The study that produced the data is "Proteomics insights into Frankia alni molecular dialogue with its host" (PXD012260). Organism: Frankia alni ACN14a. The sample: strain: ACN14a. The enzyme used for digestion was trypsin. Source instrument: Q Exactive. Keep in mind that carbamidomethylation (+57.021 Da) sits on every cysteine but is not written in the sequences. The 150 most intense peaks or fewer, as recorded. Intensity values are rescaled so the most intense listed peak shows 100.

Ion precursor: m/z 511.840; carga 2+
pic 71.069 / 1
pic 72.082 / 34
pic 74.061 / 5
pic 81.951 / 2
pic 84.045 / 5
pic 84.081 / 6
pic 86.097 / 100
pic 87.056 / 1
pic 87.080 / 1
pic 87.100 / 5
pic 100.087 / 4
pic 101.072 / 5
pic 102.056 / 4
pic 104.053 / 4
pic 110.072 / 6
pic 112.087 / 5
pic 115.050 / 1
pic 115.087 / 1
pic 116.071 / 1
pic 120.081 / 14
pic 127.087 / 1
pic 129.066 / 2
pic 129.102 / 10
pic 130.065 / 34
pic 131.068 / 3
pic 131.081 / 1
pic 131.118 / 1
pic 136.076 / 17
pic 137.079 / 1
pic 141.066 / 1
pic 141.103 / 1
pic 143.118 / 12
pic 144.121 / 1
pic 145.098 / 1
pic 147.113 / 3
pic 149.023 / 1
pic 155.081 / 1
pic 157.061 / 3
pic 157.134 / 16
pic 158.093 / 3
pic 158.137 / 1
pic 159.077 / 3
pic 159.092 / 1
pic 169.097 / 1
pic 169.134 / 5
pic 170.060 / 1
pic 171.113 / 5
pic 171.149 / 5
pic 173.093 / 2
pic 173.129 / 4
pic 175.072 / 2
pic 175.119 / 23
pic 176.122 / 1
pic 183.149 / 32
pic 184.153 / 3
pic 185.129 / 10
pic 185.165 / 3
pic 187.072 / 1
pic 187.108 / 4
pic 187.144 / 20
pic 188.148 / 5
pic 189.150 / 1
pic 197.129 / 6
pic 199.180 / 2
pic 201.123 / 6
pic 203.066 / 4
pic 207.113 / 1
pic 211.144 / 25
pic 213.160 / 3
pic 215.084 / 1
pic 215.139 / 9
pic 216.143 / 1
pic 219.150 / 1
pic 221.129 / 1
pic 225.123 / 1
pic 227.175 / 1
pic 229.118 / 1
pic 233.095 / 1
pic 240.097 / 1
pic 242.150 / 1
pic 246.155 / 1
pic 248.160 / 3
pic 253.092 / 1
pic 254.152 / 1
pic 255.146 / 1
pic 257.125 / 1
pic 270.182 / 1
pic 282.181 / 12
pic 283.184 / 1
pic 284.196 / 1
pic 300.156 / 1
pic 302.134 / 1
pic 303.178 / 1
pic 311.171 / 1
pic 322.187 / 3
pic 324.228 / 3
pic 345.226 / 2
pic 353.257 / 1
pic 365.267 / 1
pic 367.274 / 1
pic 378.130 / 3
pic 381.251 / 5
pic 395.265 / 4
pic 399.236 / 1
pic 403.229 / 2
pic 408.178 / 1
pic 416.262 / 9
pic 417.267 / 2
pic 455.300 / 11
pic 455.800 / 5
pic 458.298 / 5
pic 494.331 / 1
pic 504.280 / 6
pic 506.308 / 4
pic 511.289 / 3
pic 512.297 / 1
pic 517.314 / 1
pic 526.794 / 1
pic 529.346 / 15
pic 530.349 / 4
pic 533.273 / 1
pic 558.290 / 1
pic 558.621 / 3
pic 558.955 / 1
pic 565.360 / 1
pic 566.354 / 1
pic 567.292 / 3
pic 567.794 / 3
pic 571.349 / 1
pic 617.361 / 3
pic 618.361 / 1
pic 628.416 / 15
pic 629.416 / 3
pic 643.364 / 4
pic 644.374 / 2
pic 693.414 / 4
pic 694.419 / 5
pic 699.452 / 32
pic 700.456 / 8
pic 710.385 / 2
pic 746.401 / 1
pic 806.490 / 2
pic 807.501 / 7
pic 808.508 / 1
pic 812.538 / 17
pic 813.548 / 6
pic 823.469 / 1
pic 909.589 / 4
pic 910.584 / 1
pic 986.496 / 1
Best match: LPLAVLAAVR
Confidence in the match: confident
Lower-ranked matches: -
Modified residues: none
Theoretical neutral mass: 1021.6648 Da
Matched intensity: 57%
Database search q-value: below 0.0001
Source protein: Diaminopimelate decarboxylase protein (FRAAL6420, Q0RBY7)
Protein positions: 18-27
Identified fragments: 72.082 [Imm-V] | 86.097 [Imm-L/I] | 87.100 [Imm-L/I M+1] | 112.087 [Imm-R-NH3] | 143.118 [internal-AV-CO] | 144.121 [internal-AV-CO M+1] | 157.134 [internal-LA-CO] | 158.093 [y1-NH3] | 158.137 [internal-LA-CO M+1] | 171.113 [internal-AV] | 175.119 [y1] | 176.122 [y1 M+1] | 183.149 [a2] | 184.153 [a2 M+1] | 185.129 [internal-LA] | 185.165 [internal-VL-CO] | 211.144 [b2] | 213.160 [internal-VL] | 242.150 [internal-AAV] | 282.181 [internal-PLA] | 283.184 [internal-PLA M+1] | 284.196 [internal-LAV] | 324.228 [b3] | 345.226 [y3] | 367.274 [a4] | 381.251 [internal-PLAV] | 395.265 [b4] | 399.236 [y4-NH3] | 416.262 [y4] | 417.267 [y4 M+1] | 455.300 [y9^2+] | 455.800 [y9^2+ M+1] | 494.331 [b5] | 529.346 [y5] | 530.349 [y5 M+1] | 628.416 [y6] | 629.416 [y6 M+1] | 699.452 [y7] | 700.456 [y7 M+1] | 812.538 [y8] | 813.548 [y8 M+1] | 909.589 [y9]